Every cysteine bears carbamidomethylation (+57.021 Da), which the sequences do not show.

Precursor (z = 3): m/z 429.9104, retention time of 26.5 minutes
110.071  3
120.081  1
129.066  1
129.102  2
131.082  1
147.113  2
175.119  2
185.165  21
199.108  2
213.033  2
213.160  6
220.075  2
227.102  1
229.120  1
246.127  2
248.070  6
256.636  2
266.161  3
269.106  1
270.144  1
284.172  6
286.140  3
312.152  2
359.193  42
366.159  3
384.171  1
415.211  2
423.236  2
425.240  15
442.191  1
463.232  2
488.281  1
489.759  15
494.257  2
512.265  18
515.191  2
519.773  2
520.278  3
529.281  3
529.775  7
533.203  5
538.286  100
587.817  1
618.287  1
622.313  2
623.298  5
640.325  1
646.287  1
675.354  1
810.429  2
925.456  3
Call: LVPEGRNVTFR [confident]
Modifications: none
Share of listed intensity explained: 70%
Backbone bonds with an ion: 6 of 10
Neutral mass: 1286.709 Da
Assignments: y1 175.119, y3 423.236, y7++ 425.240, y8++ 489.759, y9++ 538.286, y9+++ 359.193, y10++ 587.817, b2 213.160, y9-H2O++ 529.281, y9-NH3++ 529.775, a2 185.165, internal PE-CO 199.108, internal PE 227.102, immonium F 120.081
Probable second peptide in the scan: SCIDGLQPMHK/3 at m/z 429.21, with y1 147.113, b2 248.070, y2 284.172, y3 415.211, y4 512.265, b5 533.203, y5 640.325, b6 646.287, y7 810.429, y8 925.456

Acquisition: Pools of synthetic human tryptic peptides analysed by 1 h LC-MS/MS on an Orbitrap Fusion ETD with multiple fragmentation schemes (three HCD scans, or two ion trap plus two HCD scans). Sample conditions: run type: standard. How were the ions fragmented? By HCD. Source: synthetic peptides.